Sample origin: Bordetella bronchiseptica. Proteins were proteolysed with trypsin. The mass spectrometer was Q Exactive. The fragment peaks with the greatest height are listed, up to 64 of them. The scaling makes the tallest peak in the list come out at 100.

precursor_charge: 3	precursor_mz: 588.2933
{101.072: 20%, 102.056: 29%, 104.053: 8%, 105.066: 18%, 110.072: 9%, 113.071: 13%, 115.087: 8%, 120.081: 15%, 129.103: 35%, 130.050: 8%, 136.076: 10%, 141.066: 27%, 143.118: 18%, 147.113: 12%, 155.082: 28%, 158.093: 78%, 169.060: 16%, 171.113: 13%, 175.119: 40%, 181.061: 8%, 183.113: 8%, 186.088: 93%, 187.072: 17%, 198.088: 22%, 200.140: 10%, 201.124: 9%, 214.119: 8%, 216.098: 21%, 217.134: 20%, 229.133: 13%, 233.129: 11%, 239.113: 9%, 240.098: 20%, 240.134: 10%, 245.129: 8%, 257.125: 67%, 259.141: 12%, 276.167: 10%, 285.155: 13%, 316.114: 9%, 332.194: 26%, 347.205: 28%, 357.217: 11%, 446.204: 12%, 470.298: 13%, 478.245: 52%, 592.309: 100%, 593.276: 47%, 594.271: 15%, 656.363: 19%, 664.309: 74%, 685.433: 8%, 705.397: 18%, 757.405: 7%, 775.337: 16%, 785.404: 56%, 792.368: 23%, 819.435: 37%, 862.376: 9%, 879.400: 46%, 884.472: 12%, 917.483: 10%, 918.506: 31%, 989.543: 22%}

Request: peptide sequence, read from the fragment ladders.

The precursor appears at m/z 588.2933 with charge 3+; its neutral mass is 1761.858 Da.

y ladder from the C-terminus, baseline water + proton = 19.018:
y1 175.119: +156.101 = R
y2 276.167: +101.048 = T
y3 347.205: +71.038 = A
y4 478.245: +131.040 = M
y5 593.276: +115.031 = D
y6 664.309: +71.033 = A
y7 792.368: +128.059 = Q
y8 879.400: +87.032 = S
The whole peptide (MH+) lies 883.47 above the last y ion, matching residues left unassigned

Reading the b ions from the N-terminus, with a proton (1.007) as the start:
b ion 357.217: +356.210 = residues left unassigned
b ion 470.298: +113.081 = L/I
b ion 656.363: +186.065 = a gap that fits W, or A + D, or E + G (order open)
b ion 785.404: +129.041 = E
b ion 884.472: +99.068 = V

What the steps support is (356.210 Da)L(186.065 Da)EVSQADMATR; they leave the rest open. Read L as L or I.

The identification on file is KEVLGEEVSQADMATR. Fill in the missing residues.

356.210 Da is KEV, whose residues add up to 356.206.
186.065 Da is GE, whose residues add up to 186.064.
The whole peptide comes to 1761.857 Da, against 1761.858 measured.

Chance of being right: 0.99
Peaks accounted for: imm(Q) 101.072, imm(E) 102.056, imm(M) 104.053, y1-NH3 158.093, y1 175.119, b2-H2O 240.134, y2-NH3 259.141, y2 276.167, internal-GEE 316.114, y3 347.205, b3 357.217, b4 470.298, y4 478.245, y5 593.276, b6 656.363, y6 664.309, a7 757.405, y7-NH3 775.337, b7 785.404, y7 792.368, y8-NH3 862.376, y8 879.400, b8 884.472
Likely also present: NAAVNLPYGGAK (2+), giving y1 147.113, b2 186.088, b3 257.125, y4 332.194, y6 592.309, y7 705.397, y8 819.435, y9 918.506, y10 989.543